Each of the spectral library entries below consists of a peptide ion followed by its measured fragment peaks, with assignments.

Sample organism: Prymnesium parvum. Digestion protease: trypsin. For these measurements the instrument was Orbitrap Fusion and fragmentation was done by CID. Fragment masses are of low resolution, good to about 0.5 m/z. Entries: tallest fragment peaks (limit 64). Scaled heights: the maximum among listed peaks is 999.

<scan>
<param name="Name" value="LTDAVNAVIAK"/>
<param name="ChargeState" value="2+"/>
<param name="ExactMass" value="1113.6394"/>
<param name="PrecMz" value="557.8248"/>
<mz_array>187.21 214.67 215.13 216.22 218.23 286.18 287.99 312.17 330.12 331.23 332.29 373.20 383.29 387.18 401.19 402.02 425.20 425.67 430.30 431.32 450.89 455.29 472.27 482.28 500.29 501.29 501.63 501.98 540.01 540.39 546.19 548.84 549.35 549.94 552.17 614.50 615.35 616.33 668.35 685.36 686.44 714.46 715.44 730.20 767.47 768.26 784.15 784.56 785.50 786.57 805.40 806.38 823.45 879.65 880.44 897.56 898.45 900.54 901.54 902.37 968.63 969.47 1001.61 1002.53</mz_array>
<intensity_array>180 20 339 31 107 17 24 93 119 254 42 73 23 30 228 34 50 52 152 22 19 18 69 62 270 119 52 22 17 22 39 365 396 28 24 39 505 164 21 54 20 383 190 21 17 23 24 56 205 110 22 17 21 23 30 77 19 999 421 24 74 49 74 35</intensity_array>
<ann>"a2" "" "b2" "" "y2" "" "" "b3-H2O" "b3" "y3" "" "a4" "b4-H2O" "" "b4" "b4 isotope" "" "" "y4" "y4 isotope" "" "" "a5" "b5-H2O" "b5" "" "" "" "" "" "" "p-H2O 2+" "" "" "" "" "y6" "y6 isotope" "b7-NH3" "b7" "b7 isotope" "y7" "y7 isotope" "" "" "" "" "b8" "y8" "y8 isotope" "" "" "" "" "b9-NH3" "b9" "b9 isotope" "y9" "y9 isotope" "" "b10" "b10 isotope" "y10" "y10 isotope"</ann>
</scan>
Probability correct: 99%

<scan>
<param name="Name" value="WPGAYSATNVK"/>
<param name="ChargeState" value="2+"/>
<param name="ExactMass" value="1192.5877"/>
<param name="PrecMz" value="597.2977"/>
<mz_array>170.11 213.13 239.15 246.15 315.23 316.26 322.19 324.13 341.29 357.18 360.32 371.27 372.18 384.24 395.18 416.29 417.19 461.27 469.13 473.35 484.38 504.25 504.77 505.54 515.64 519.12 529.28 532.41 549.29 551.67 567.67 573.46 574.80 575.36 579.33 579.91 580.34 581.29 583.41 585.78 587.86 588.25 588.91 591.62 619.49 620.43 647.07 710.48 778.38 779.29 782.50 786.44 817.47 835.40 853.39 863.55 873.53 879.38 880.36 895.52 910.49 1007.55 1008.55 1010.43</mz_array>
<intensity_array>69 51 78 75 755 80 90 81 55 50 73 102 68 52 61 756 186 172 58 53 49 199 73 60 72 67 63 65 64 67 96 104 51 51 303 63 118 75 69 81 52 323 999 52 149 69 59 66 426 293 252 50 69 61 117 50 103 410 254 71 229 154 139 287</intensity_array>
<ann>"" "" "" "y2" "" "" "" "b3-NH3" "b3" "" "y3" "" "" "a4" "" "" "" "y4" "" "" "" "y10 2+" "" "" "" "" "" "y5" "" "" "" "" "" "b5" "" "" "" "" "" "" "" "p-H2O 2+" "" "" "y6" "y6 isotope" "" "" "" "" "y7" "" "" "y8-H2O" "y8" "" "" "" "" "" "y9" "y10" "" ""</ann>
</scan>
Probability correct: 99%

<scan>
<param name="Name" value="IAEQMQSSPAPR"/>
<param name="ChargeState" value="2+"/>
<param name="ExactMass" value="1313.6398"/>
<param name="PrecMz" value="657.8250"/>
<mz_array>272.25 294.27 298.15 299.40 314.27 315.14 315.48 316.16 343.19 371.13 382.20 387.12 393.15 440.25 486.24 490.36 510.03 511.17 514.35 527.35 541.22 541.98 550.74 555.36 565.66 573.23 584.53 584.97 588.74 590.75 591.24 592.30 593.27 601.25 603.70 612.28 614.37 615.23 622.13 625.02 625.74 626.45 630.60 639.38 640.03 640.38 648.43 648.87 700.42 701.46 738.38 742.46 776.52 788.40 857.50 873.59 998.25 998.65 999.54 1000.47 1001.56 1081.47 1167.64 1185.68</mz_array>
<intensity_array>111 82 105 71 61 71 79 119 59 86 60 66 88 278 82 64 61 61 66 160 89 72 150 94 132 78 85 80 65 60 108 75 660 60 68 63 338 148 86 66 116 91 68 539 121 324 999 481 117 75 66 185 64 149 82 62 91 166 597 127 76 145 74 72</intensity_array>
<ann>"y2" "" "" "" "b3" "" "" "" "y3" "" "" "" "" "y4" "" "" "" "" "" "y5" "" "" "" "b5-H2O" "" "b5" "" "" "" "" "" "" "" "y11 2+" "" "" "y6" "y6 isotope" "" "" "" "" "" "" "" "" "p-H2O 2+" "" "" "" "" "y7" "" "b7" "b8-H2O" "y8" "" "" "" "" "" "" "" ""</ann>
</scan>
Probability correct: 99%